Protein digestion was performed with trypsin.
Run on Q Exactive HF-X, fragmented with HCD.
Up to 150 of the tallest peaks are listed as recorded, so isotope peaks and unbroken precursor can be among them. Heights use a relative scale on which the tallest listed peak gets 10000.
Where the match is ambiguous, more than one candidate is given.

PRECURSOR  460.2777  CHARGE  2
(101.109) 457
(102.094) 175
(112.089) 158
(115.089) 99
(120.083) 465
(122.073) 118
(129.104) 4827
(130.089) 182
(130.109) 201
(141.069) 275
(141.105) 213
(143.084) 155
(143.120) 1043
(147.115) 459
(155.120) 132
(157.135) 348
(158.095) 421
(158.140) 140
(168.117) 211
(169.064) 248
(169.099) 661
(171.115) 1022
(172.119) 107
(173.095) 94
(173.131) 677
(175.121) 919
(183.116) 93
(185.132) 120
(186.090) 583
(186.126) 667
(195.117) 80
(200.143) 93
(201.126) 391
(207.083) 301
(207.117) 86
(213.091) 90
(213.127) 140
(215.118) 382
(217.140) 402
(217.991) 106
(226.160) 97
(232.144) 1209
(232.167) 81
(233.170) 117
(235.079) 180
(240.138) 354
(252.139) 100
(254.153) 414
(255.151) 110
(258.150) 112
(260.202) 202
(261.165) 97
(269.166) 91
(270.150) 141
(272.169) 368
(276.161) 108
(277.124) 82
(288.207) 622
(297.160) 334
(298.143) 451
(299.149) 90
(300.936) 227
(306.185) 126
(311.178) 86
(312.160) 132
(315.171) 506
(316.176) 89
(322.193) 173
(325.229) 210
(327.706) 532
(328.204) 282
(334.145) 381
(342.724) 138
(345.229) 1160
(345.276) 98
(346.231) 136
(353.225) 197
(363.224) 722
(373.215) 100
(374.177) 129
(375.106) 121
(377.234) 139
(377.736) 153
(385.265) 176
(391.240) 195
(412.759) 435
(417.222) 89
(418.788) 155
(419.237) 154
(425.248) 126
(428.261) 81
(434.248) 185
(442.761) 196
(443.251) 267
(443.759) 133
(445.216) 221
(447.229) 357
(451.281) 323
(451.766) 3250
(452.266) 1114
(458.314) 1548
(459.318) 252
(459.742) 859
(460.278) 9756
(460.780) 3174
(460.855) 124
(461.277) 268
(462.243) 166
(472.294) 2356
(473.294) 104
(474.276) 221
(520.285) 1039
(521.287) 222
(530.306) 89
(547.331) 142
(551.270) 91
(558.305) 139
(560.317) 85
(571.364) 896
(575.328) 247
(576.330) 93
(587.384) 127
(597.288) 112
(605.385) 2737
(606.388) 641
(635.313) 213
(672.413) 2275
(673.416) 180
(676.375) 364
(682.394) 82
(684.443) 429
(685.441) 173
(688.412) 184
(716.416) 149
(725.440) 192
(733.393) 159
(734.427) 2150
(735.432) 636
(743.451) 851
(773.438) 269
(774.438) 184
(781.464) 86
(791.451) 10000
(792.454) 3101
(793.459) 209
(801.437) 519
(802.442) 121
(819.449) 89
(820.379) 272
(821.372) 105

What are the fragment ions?
y1	175.121
y2	232.144
y3	345.229
y4	458.314
y5	605.385
y6	734.427
y7	791.451
b2	186.126
b3	315.171
b4	462.243
b5	575.328
b6	688.412
y1-17	158.095
y2-17	215.118
y6-18	716.416
y7-18	773.438
b2-18	168.117
b2-17	169.099
b3-18	297.160
b3-17	298.143
b4-17	445.216
b5-17	558.305
a1	101.109
a4	434.248
a5	547.331
precursor-17^2	451.766
precursor^2	460.278
internal IG-28	143.120
internal IG	171.115
internal FL-28	233.170
internal FL	261.165
internal EF	277.124
internal GEF	334.145
internal GEFL	447.229
imm(R-17)	112.089
imm(F)	120.083
internal IG 13C	172.119
b3-17 13C	299.149
b3 13C	316.176
y3 13C	346.231
precursor-17^2 13C	452.266
y4 13C	459.318
precursor^2 13C	460.780
b5 13C	576.330
y5 13C	606.388
y6 13C	735.432
y7-18 13C	774.438
y7 13C	792.454
y7 13C2	793.459

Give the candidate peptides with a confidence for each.
KGEFLIGR, 0.99

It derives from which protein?
UPF0637 protein MX635_06260 (MX635_06260, A0AAW8RAA1, Carnobacterium divergens), residues 163 to 170 (shared; other genes: 1).

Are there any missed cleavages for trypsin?
No cut occurred after K1, so the count is 1.